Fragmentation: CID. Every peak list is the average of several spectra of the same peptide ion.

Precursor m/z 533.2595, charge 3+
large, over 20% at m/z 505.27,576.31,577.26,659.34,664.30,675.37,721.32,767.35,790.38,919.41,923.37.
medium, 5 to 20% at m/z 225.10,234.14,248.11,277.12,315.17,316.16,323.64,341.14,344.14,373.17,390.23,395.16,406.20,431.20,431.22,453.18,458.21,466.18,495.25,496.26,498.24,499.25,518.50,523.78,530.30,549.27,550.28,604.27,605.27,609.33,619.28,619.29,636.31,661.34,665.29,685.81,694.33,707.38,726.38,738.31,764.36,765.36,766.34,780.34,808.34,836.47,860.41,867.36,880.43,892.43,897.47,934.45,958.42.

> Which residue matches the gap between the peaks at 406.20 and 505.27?
Here the gap is 99.07, a match for valine (V) with its residue mass of 99.07.

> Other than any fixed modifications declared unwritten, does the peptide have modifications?
The answer is yes: carbamidomethylation on C13.

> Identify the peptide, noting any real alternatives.
RTDGFSGSDVAVC(cam)VK [0.99]

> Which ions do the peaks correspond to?
y3 = 406.20, y4 = 505.27, y5 = 576.31, y6 = 675.37, y9 = 934.45, b3 = 373.17, b5 = 577.26, b6 = 664.30, b7 = 721.32, b8 = 808.34, b9 = 923.37, y8-NH3 = 860.41, y12-H2O^2 = 604.27, b6-H2O^2 = 323.64, b9-H2O^2 = 453.18, a5 = 549.27, a8 = 780.34